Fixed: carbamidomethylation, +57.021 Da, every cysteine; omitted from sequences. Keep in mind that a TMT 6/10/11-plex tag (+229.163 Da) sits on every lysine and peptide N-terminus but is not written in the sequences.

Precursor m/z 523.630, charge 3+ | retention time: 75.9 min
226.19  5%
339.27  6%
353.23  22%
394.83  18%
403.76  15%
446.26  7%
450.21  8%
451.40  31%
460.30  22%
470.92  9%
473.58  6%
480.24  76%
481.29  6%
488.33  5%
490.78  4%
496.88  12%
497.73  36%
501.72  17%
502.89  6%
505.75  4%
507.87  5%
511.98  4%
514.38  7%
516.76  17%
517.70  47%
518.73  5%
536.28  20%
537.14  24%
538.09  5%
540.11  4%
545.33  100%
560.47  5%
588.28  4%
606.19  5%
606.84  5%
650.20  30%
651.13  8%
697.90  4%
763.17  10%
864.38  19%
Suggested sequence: IHPQTIISGW[+31.9898]R - 85%
Modifications: dioxidation on W10
Chemical formula: C68[13C]4H114N19[15N]O19
Calculated mass: 1567.8674 Da
Share of listed intensity explained: 77%
Cleavages seen: 8 of 10
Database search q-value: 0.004
Taxon: Mus musculus
Neutral mass: 1567.868 Da
Stretches of unproven order: I1-H2, G9-W10
Interpreted peaks:
  545.33 y9^2
  480.24 b2
  517.70 precursor-18^3
  451.40 b6-18^2
  650.20 y5
  537.14 y4
  460.30 b6^2
  353.23 b4^2
  536.28 y9-18^2
  864.38 y7
  394.83 b5-18^2
  516.76 b7^2
  403.76 b5^2
  496.88 y8^2
  450.21 y3
  651.13 y5 13C
  481.29 b2 13C
  560.47 b8^2
  507.87 b7-18^2
  538.09 y4 13C
  697.90 b10^2

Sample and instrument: Sample: Mus musculus. The proteins underwent trypsin digestion. The peptide ions were fragmented by CID. Low-resolution MS/MS; allow 0.5 m/z on fragment masses.